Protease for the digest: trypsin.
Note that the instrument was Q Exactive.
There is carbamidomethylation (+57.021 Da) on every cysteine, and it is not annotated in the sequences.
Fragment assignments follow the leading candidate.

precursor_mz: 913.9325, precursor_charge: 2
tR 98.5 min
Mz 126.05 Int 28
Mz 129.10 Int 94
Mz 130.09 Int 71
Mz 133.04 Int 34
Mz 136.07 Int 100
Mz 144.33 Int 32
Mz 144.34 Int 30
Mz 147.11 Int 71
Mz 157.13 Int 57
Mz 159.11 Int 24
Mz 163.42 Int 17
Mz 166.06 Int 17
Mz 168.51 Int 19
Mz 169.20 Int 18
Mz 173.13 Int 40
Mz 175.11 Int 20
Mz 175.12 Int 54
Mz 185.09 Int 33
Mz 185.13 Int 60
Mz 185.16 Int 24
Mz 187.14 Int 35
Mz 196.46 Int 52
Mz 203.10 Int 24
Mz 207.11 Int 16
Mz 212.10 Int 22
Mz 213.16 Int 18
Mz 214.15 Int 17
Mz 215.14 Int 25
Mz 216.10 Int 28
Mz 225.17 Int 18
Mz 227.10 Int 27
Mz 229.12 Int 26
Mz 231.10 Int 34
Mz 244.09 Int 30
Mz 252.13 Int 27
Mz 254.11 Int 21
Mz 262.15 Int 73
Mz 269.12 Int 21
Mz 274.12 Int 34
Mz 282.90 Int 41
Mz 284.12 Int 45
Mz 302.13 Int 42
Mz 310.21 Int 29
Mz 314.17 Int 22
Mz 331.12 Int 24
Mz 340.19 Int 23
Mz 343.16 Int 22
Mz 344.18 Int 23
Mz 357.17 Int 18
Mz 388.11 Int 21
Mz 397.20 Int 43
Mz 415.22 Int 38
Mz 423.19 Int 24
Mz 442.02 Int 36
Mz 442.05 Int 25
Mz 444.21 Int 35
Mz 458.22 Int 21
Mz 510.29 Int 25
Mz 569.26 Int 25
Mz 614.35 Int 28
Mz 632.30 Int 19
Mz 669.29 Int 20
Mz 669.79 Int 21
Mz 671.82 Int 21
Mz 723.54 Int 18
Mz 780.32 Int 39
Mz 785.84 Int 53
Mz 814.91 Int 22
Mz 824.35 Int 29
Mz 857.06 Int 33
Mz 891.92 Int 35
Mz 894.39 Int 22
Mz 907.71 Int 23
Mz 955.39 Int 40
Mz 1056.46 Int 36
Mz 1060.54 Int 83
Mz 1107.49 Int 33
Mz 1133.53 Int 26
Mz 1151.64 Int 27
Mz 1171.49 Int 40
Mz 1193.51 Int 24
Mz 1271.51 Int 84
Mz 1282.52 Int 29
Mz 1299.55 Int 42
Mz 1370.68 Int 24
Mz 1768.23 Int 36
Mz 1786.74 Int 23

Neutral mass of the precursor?
It is 1825.850 Da, since (m/z − 1.00728) × 2 gives that value.

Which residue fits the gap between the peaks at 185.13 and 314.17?
Gap: 129.04 | Match: glutamate (E) | Residue mass: 129.04

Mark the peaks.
[(147.11, "y_1"), (423.19, "y_3"), (780.32, "y_6"), (1056.46, "y_8"), (1171.49, "y_9"), (1299.55, "y_10"), (185.13, "b_2"), (314.17, "b_3"), (415.22, "b_4"), (129.10, "y_1-H2O"), (130.09, "y_1-NH3"), (1107.49, "y_9-CH4SO"), (1282.52, "y_10-NH3"), (397.20, "b_4-H2O"), (510.29, "b_5-H2O"), (157.13, "a_2"), (284.12, "internal AET-H2O"), (302.13, "internal AET"), (344.18, "internal ETL"), (357.17, "internal LQD"), (458.22, "internal TLQD"), (136.07, "Imm-Y")]

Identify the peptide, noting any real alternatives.
IAETLQDYINNEEM[Oxidation]K
Posterior probability: 90%
Next best: none
Probable co-eluting peptide: ITDNIGCVMSGMTADSR/2 at m/z 914.40, with y_1 175.12, b_2 215.14, y_2 262.15, b_4 444.21, y_8 824.35, y_9 955.39, y_12 1271.51